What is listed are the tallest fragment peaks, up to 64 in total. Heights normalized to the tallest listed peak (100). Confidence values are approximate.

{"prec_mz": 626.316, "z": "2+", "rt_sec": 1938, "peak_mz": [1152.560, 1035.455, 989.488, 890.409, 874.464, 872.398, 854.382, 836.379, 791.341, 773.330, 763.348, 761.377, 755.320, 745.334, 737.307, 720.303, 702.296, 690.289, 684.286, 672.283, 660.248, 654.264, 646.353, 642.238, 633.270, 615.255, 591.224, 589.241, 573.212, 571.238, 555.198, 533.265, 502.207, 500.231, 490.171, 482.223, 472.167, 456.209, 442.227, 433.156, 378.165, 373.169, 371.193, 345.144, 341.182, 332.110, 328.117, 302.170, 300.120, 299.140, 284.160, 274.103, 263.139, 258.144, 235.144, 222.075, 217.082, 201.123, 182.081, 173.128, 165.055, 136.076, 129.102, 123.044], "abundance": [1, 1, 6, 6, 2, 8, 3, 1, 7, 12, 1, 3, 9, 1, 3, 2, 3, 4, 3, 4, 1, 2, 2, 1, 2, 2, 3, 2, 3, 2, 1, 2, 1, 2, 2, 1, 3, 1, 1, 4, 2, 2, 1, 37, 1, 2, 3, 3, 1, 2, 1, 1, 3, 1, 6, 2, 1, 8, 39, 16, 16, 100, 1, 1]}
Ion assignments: 136.076 Y immonium, 235.144 a2, 263.139 b2, 378.165 b3, 533.265 y5, 646.353 y6, 761.377 y7, 874.464 y8, 989.488 y9, 1152.560 y10
Interpretation: VYDLDLATGER (high, 99%)
Modified residues: none
Share of listed intensity explained: 34%
Cleavages seen: 6 of 10
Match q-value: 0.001

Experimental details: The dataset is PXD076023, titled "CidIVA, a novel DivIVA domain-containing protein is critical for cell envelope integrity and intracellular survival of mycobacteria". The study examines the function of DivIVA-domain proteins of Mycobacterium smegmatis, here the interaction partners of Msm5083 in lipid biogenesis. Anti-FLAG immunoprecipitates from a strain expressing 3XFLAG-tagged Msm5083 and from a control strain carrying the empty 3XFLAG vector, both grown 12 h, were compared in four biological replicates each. FLAG immunoprecipitation from cell lysates; reduction with TCEP, alkylation with iodoacetamide, trypsin digestion 16 h at 37 °C, C18 cleanup; LC-MS/MS on Orbitrap, Proteome Discoverer results. Sample details: organism: Mycobacterium smegmatis; material: cell lysate immunoprecipitate; treatment: anti-FLAG pull-down; time: 12 h growth. Digestion was done with trypsin. Spectra were recorded on orbitrap using HCD fragmentation.